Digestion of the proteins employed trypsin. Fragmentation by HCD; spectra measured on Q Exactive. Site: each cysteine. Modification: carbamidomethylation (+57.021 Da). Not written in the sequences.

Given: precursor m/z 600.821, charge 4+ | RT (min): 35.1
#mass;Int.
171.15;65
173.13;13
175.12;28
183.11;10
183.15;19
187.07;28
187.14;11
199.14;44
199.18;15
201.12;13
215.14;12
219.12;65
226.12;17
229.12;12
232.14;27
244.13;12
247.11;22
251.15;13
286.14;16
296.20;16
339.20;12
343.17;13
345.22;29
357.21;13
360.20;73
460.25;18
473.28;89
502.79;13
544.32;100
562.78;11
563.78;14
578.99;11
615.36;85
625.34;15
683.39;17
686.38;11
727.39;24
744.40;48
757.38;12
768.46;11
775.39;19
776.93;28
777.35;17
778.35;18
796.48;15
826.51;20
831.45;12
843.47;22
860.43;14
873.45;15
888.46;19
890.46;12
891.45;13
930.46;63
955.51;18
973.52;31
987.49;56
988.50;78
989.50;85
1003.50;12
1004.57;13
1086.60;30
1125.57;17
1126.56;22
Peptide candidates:
- VVIN(deam)KDTTTIIDGVGEEAAIQGR, 0.90
Modified residues: deamidation on N4
Intensity explained: 51%
Bonds covered: 13 of 22
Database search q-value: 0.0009
Neutral mass: 2399.255 Da
Order taken from the database: I3-T9, I11-G13
Fragment matches: a(2) at 171.15 | y(1) at 175.12 | int(GE) at 187.07 | int(TI-28) at 187.14 | b(2) at 199.14 | int(IN(deam)-28) at 201.12 | int(TI) at 215.14 | int(IN(deam)) at 229.12 | y(2) at 232.14 | int(N(deam)K) at 244.13 | int(IDG) at 286.14 | y(3)-17 at 343.17 | int(IN(deam)K) at 357.21 | y(3) at 360.20 | y(4) at 473.28 | y(5) at 544.32 | y(6) at 615.36 | b(13)^2 at 686.38 | b(14)-17^2 at 727.39 | y(7) at 744.40 | y(8) at 873.45 | y(9) at 930.46 | b(9)-18 at 955.51 | b(9) at 973.52 | b(10) at 1086.60